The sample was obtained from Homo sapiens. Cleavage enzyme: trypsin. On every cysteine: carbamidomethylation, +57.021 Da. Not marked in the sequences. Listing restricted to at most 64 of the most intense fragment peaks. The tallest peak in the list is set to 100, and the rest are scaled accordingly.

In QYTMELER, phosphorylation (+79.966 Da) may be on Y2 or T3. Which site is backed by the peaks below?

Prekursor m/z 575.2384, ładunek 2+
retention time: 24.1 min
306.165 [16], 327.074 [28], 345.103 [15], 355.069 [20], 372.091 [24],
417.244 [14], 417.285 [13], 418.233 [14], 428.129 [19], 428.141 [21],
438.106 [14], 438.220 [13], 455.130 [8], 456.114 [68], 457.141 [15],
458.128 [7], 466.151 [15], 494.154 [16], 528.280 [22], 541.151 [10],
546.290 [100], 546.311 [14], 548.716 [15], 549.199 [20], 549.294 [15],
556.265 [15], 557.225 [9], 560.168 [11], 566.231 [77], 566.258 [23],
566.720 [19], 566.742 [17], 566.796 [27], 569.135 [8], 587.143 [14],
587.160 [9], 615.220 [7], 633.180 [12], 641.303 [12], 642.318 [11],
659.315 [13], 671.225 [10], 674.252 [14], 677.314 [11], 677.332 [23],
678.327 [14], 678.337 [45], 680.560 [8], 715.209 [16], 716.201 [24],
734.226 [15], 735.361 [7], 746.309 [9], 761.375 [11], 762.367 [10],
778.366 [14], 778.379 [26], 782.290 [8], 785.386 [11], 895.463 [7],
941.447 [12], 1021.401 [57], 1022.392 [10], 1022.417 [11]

b2+ at 372.091 and y6+ at 778.379 can be matched with the modification on Y2, but not with it on T3. The modification is assigned to Y2: QY(+79.97)TMELER.

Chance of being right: 99%
What each peak is: 417.244 = y3+, 546.290 = y4+, 677.332 = y5+, 778.379 = y6+, 1021.401 = y7+, 372.091 = b2+, 528.280 = y4-H2O+, 659.315 = y5-H2O+, 355.069 = b2-NH3+, 455.130 = b3-H2O+, 456.114 = b3-NH3+, 587.160 = b4-NH3+, 715.209 = b5-H2O+, 716.201 = b5-NH3+, 566.231 = p-H2O++, 566.720 = p-NH3++